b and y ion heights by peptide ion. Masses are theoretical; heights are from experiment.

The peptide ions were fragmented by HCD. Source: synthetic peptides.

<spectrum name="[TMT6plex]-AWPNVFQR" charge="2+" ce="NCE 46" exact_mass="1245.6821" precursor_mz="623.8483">
<masses>175.119 301.207 303.178 450.246 487.287 549.314 663.357 698.382 760.410 797.451 946.489</masses>
<heights>620 1000 100 110 800 70 40 490 240 70 60</heights>
<ann>"y1" "b1" "y2" "y3" "b2" "y4" "y5" "b4" "y6" "b5" "y7"</ann>
</spectrum>

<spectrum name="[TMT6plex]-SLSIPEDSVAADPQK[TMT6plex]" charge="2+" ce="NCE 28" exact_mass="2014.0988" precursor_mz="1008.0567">
<masses>317.202 376.276 430.286 517.318 601.387 630.402 716.414 787.451 856.498 858.488 971.525 1044.589 1157.625 1385.711 1414.726</masses>
<heights>38 76 76 189 1000 434 57 38 19 38 113 76 19 132 170</heights>
<ann>"b1" "y1" "b2" "b3" "y3" "b4" "y4" "y5" "b6" "y6" "b7" "y8" "b9" "y11" "b12"</ann>
</spectrum>

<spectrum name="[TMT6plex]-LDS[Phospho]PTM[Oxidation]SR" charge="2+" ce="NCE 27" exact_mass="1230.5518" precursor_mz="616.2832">
<masses>175.119 262.151 343.254 409.186 458.281 607.287 625.280 774.285 889.312</masses>
<heights>20 40 20 20 170 1000 50 60 10</heights>
<ann>"y1" "y2" "b1" "y3" "b2" "y5" "b3" "y6" "y7"</ann>
</spectrum>

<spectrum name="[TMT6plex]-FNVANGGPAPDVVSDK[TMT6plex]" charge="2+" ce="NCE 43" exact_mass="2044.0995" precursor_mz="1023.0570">
<masses>376.276 377.239 491.282 578.335 590.350 661.387 677.403 775.430 776.472 832.451 889.473 891.498 986.526 988.551 1057.563 1059.588 1156.641 1269.642</masses>
<heights>760 480 1000 290 450 280 160 210 190 140 200 30 40 190 50 30 20 60</heights>
<ann>"y1" "b1" "b2" "y3" "b3" "b4" "y4" "b5" "y5" "b6" "b7" "y6" "b8" "y7" "b9" "y8" "y9" "b11"</ann>
</spectrum>

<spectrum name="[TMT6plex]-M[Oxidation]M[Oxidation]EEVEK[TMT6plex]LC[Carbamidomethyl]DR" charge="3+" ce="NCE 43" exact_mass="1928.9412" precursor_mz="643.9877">
<masses>175.119 290.146 377.206 450.177 460.763 525.284 563.261 574.818 639.340 703.861 920.518 1049.561 1148.630</masses>
<heights>1000 70 40 70 160 120 80 150 90 70 20 20 20</heights>
<ann>"y1" "y2" "b1" "y3" "y5++" "y6++" "y4" "y7++" "y8++" "y9++" "y5" "y6" "y7"</ann>
</spectrum>

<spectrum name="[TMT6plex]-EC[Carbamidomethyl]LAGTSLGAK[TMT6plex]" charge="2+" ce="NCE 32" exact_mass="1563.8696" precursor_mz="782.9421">
<masses>359.213 376.276 447.313 504.334 519.243 603.839 617.418 632.328 703.365 760.386 805.498 861.434 862.520 933.557 948.466 1046.641 1061.550 1118.571 1189.608 1206.671</masses>
<heights>1000 980 310 960 800 10 310 620 630 260 190 230 530 450 180 140 140 120 130 200</heights>
<ann>"b1" "y1" "y2" "y3" "b2" "y10++" "y4" "b3" "b4" "b5" "y6" "b6" "y7" "y8" "b7" "y9" "b8" "b9" "b10" "y10"</ann>
</spectrum>

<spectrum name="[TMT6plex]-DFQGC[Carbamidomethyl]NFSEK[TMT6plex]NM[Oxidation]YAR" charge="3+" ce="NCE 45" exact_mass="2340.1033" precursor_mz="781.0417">
<masses>175.119 246.156 345.197 409.219 492.266 620.324 677.346 836.414 837.376 893.435 951.419 1098.488 1185.520 1314.562</masses>
<heights>590 130 1000 150 390 260 160 30 70 20 110 30 20 30</heights>
<ann>"y1" "y2" "b1" "y3" "b2" "b3" "b4" "b10++" "b5" "b11++" "b6" "b7" "b8" "b9"</ann>
</spectrum>